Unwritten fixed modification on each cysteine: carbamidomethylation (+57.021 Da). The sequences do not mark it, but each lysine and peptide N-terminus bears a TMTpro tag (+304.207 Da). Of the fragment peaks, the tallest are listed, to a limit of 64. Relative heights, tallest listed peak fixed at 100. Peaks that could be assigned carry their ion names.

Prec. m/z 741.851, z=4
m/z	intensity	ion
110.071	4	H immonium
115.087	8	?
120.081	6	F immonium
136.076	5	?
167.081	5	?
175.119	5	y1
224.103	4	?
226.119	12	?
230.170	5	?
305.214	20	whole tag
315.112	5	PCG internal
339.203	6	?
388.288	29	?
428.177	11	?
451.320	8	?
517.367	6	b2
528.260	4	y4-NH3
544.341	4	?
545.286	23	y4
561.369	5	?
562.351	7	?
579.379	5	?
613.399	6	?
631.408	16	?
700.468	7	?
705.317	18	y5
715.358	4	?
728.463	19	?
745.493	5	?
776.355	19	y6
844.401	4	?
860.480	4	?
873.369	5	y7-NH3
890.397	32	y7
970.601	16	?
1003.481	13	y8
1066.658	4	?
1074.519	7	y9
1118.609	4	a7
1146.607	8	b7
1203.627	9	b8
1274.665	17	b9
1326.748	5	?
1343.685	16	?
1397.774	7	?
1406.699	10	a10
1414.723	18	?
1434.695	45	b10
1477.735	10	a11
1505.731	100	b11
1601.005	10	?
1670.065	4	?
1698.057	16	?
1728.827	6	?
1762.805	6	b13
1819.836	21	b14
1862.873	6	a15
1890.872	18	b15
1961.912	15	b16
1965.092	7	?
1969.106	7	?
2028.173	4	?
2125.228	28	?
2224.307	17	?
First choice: LVFQCGHGACAPCGAALNACPICR (high, 99%)
Chemical formula: C117[13C]7H199N37[15N]2O35S5
Calculated monoisotopic mass: 2963.3770 Da
Explained intensity: 56%
Backbone bonds with an ion: 15 of 23
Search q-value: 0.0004
Species: Rattus norvegicus
Neutral mass: 2963.375 Da

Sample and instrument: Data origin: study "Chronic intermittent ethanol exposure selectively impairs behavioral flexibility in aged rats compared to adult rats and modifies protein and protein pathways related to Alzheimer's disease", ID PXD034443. The sample under study is from Rattus norvegicus. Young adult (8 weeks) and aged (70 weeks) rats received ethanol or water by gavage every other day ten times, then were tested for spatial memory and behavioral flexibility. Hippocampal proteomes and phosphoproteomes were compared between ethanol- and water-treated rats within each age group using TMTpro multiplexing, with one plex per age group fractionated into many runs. Experimental condition: material: hippocampus; time: young adult (8 weeks old at start); tmt mix: ethanol gavage and water gavage rats; fraction: 13. Proteolytic enzyme: trypsin. The instrument in this experiment was Q Exactive HF.